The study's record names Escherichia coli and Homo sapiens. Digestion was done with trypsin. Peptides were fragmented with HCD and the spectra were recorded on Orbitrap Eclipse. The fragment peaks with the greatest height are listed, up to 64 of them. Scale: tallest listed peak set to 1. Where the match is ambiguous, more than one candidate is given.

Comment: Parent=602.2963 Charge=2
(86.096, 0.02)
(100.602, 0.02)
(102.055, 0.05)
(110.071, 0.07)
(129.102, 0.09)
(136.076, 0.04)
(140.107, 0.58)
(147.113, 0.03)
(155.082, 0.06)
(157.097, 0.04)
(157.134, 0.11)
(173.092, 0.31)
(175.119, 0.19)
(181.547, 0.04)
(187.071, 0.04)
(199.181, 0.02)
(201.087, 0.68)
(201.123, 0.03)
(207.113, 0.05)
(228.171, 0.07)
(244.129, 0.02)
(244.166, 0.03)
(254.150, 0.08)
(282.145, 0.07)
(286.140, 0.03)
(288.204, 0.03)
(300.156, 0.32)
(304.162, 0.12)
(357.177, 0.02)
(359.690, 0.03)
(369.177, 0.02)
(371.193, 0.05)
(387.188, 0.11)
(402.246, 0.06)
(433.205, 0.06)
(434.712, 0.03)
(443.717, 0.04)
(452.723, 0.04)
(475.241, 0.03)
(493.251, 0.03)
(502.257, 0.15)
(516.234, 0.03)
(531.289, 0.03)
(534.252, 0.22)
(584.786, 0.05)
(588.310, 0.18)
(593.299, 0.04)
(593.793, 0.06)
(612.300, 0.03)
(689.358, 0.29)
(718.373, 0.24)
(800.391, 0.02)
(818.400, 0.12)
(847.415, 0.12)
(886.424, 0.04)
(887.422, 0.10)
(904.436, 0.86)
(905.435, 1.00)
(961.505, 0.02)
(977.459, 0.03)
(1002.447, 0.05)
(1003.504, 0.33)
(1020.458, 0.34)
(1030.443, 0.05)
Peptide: AEVGEK(prop)TEER, 0.90
Mods: propionylation on K6
Chemical formula: C49H82N14O21
Monoisotopic mass: 1202.5779 Da
Precursor mass error: +0.1 ppm
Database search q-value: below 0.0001
Protein's organism: Homo sapiens
Measured neutral mass: 1202.578 Da
Peak assignments:
(86.096, 0.02) n/a
(100.602, 0.02) n/a
(102.055, 0.05) Imm-E
(110.071, 0.07) n/a
(129.102, 0.09) internal-VG-CO
(136.076, 0.04) n/a
(140.107, 0.58) n/a
(147.113, 0.03) n/a
(155.082, 0.06) n/a
(157.097, 0.04) internal-VG
(157.134, 0.11) n/a
(173.092, 0.31) a2
(175.119, 0.19) y1
(181.547, 0.04) n/a
(187.071, 0.04) internal-GE
(199.181, 0.02) n/a
(201.087, 0.68) b2
(201.123, 0.03) n/a
(207.113, 0.05) n/a
(228.171, 0.07) n/a
(244.129, 0.02) n/a
(244.166, 0.03) n/a
(254.150, 0.08) n/a
(282.145, 0.07) b3-H2O
(286.140, 0.03) internal-EVG
(288.204, 0.03) n/a
(300.156, 0.32) b3
(304.162, 0.12) y2
(357.177, 0.02) b4
(359.690, 0.03) y5(2+)
(369.177, 0.02) n/a
(371.193, 0.05) internal-GEK(prop)
(387.188, 0.11) n/a
(402.246, 0.06) n/a
(433.205, 0.06) y3
(434.712, 0.03) n/a
(443.717, 0.04) y7-H2O(2+)
(452.723, 0.04) y7(2+)
(475.241, 0.03) n/a
(493.251, 0.03) y8-H2O(2+)
(502.257, 0.15) y8(2+)
(516.234, 0.03) n/a
(531.289, 0.03) n/a
(534.252, 0.22) y4
(584.786, 0.05) n/a
(588.310, 0.18) n/a
(593.299, 0.04) n/a
(593.793, 0.06) n/a
(612.300, 0.03) n/a
(689.358, 0.29) n/a
(718.373, 0.24) y5
(800.391, 0.02) n/a
(818.400, 0.12) n/a
(847.415, 0.12) y6
(886.424, 0.04) y7-H2O
(887.422, 0.10) n/a
(904.436, 0.86) y7
(905.435, 1.00) n/a
(961.505, 0.02) n/a
(977.459, 0.03) n/a
(1002.447, 0.05) n/a
(1003.504, 0.33) y8
(1020.458, 0.34) n/a
(1030.443, 0.05) n/a